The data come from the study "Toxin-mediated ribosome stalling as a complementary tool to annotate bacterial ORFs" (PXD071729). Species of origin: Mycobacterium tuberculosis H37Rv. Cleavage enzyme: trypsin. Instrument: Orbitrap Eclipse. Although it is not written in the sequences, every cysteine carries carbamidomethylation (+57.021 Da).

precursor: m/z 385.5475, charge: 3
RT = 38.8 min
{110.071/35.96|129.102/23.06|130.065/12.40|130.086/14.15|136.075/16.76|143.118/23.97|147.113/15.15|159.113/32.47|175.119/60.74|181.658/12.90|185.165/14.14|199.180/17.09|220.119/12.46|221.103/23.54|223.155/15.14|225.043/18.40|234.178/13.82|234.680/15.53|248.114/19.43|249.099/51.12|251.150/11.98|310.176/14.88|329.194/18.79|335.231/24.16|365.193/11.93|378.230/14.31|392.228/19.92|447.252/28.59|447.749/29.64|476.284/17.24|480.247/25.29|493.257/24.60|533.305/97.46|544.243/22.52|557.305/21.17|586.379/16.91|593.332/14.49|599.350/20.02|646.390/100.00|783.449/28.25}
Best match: GSVQHLGSTIR
Confidence: high
Calculated monoisotopic mass: 1153.6204 Da; Mass error: +0.3 ppm; Bond coverage: 5 of 10; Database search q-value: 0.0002; From protein: Salicylate synthase (mbtI, P9WFX1); Position in protein: 330-340; Protein's organism: Mycobacterium tuberculosis; Precursor neutral mass: 1153.621 Da; Order not shown by the fragments: G1-Q4, S8-I10
Fragment annotation: 110.071 [imm H], 175.119 [y(1)], 223.155 [HL-CO internal], 251.150 [HL internal], 365.193 [VQH internal], 392.228 [y(7)^2+], 447.252 [y(8)-H2O^2+], 447.749 [y(8)-NH3^2+], 476.284 [y(4)], 533.305 [y(5)], 646.390 [y(6)], 783.449 [y(7)]